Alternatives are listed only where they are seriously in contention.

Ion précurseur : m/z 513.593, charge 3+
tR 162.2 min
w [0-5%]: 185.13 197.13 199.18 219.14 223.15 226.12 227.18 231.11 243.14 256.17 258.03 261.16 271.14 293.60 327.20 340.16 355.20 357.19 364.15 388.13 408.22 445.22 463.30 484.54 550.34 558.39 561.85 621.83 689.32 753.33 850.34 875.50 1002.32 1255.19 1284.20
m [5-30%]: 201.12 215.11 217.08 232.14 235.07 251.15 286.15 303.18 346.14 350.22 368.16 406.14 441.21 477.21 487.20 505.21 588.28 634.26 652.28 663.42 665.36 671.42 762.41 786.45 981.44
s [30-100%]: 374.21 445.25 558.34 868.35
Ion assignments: 185.13 [int(LA)], 199.18 [int(IL-CO)], 215.11 [y2-NH3], 217.08 [int(TD)], 227.18 [int(IL)], 232.14 [y2], 235.07 [b2], 256.17 [int(LAA)], 271.14 [int(GGGV)], 286.15 [y3-NH3], 303.18 [y3], 327.20 [int(LAAA)], 346.14 [int(FTD-H2O)], 357.19 [y4-NH3], 364.15 [int(FTD)], 374.21 [y4], 388.13 [b5-H2O], 406.14 [b5], 441.21 [b6-CH4SO], 445.25 [y5], 477.21 [a6], 487.20 [b6-H2O], 505.21 [b6], 558.34 [y6], 588.28 [b7-CH4SO], 634.26 [b7-H2O], 652.28 [b7], 671.42 [y7], 753.33 [b8], 786.45 [y8], 850.34 [b9-H2O], 868.35 [b9], 981.44 [b10]
Putative peptide: M[Oxidation]SGGGVFTDILAAAGR
Estimated probability: 0.99
Chemical formula: C65H107N19O22S; Theoretical neutral mass: 1537.7559 Da; Cleavages seen: 11 of 15; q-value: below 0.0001; From protein: Bacteriochlorophyll c-binding protein (csmA, P0A314); Organism: Chlorobaculum tepidum; Measured neutral mass: 1537.757 Da; Residues the ladder does not order: M1-S2, G15-R16
Likely interfering peptide: TVVLHLIPSGIFNK/3 at m/z 513.31, with 201.12 [b2], 261.16 [y2], 408.22 [y3], 550.34 [b5], 663.42 [b6], 762.41 [y7], 875.50 [y8]

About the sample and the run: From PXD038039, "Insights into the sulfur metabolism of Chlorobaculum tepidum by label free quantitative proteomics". organism=Chlorobaculum tepidum TLS. Experimental condition: material: whole cell lysate; time: 40 hours post incubation. For digestion, trypsin was used. Fragmentation mode: HCD.